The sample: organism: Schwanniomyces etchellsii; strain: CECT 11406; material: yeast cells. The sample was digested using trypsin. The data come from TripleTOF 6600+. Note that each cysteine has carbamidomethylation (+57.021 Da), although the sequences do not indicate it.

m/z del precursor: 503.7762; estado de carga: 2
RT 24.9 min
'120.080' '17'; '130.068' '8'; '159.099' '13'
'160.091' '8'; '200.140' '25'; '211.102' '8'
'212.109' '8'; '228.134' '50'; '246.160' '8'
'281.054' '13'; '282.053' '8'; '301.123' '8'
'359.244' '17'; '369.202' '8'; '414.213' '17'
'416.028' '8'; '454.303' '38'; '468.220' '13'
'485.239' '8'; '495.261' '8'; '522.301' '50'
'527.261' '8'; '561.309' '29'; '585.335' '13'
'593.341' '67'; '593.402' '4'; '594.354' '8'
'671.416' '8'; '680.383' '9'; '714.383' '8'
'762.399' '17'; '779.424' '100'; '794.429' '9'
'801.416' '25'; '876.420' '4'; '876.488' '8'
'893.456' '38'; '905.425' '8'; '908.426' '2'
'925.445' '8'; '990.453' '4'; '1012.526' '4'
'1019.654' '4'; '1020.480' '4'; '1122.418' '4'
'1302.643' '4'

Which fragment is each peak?
246.160 is y2, 359.244 is y3, 522.301 is y4, 593.341 is y5, 779.424 is y6, 893.456 is y7, 228.134 is b2, 414.213 is b3, 762.399 is y6-17, 876.420 is y7-17, 468.220 is b4-17, 200.140 is a2, 495.261 is precursor-17(2+)

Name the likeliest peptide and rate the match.
LNWAYLAR
ID confidence: 99%